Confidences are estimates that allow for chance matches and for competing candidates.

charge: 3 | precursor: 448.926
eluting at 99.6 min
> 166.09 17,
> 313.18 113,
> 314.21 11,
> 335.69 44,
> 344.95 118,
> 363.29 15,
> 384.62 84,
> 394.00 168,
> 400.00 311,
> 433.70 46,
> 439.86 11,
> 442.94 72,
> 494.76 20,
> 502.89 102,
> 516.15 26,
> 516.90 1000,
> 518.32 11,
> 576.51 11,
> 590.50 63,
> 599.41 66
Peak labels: b7 2+ = 516.90, b8 3+ = 394.00, b7 3+ = 344.95, y2 = 313.18, parent-H2O 3+ = 442.94, b8 2+ = 590.50
Best candidate: (tmt)-RPIELGHFF - tentative, 60%

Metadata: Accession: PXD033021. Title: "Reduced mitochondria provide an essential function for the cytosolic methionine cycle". Species sampled: Paratrimastix pyriformis. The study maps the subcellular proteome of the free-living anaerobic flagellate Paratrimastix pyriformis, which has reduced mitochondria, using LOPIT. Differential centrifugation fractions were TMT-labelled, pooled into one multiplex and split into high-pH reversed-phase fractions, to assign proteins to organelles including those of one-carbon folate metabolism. enzyme=trypsin. Note that the data were acquired on Orbitrap Fusion with CID fragmentation. MS2 resolution: low (0.5 m/z tolerance).